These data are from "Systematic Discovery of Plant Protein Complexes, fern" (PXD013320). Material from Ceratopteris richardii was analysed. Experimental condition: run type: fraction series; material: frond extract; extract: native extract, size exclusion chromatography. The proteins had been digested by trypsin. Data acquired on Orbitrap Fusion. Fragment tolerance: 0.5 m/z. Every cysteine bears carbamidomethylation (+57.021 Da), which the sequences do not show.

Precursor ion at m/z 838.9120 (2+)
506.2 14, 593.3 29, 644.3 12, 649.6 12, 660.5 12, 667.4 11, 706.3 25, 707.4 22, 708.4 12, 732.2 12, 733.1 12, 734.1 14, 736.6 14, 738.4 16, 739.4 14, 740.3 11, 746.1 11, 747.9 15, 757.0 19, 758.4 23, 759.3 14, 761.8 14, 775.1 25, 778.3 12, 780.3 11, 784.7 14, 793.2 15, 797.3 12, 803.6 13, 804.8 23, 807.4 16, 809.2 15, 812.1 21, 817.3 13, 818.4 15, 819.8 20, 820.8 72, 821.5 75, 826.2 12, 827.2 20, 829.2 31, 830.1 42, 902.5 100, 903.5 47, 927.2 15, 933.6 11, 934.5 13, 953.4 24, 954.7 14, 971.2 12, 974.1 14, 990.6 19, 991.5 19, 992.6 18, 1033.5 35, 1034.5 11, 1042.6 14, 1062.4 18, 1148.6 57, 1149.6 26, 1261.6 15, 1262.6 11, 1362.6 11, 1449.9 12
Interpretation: LNSTLDMPVLSSEDR
How sure: 99%
Elemental formula: C69H117N19O27S
Precursor error: +0.4 ppm
Protein: Importin N-terminal domain-containing protein (KP509_33G016000, A0A8T2QNN1)
Protein's organism: Ceratopteris richardii
Neutral mass: 1675.809 Da
Residues the ladder does not order: L1-S3, P8-V9, S12-R15
Assigned peaks:
y4 506.2
y5 593.3
b6 644.3
y6 706.3
b7-NH3 758.4
b7-NH3 13C 759.3
parent-H2O++ 830.1
y8 902.5
y8 13C 903.5
b9-H2O 953.4
y9 1033.5
y9 13C 1034.5
y10 1148.6
y10 13C 1149.6
y11 1261.6
y11 13C 1262.6
y12 1362.6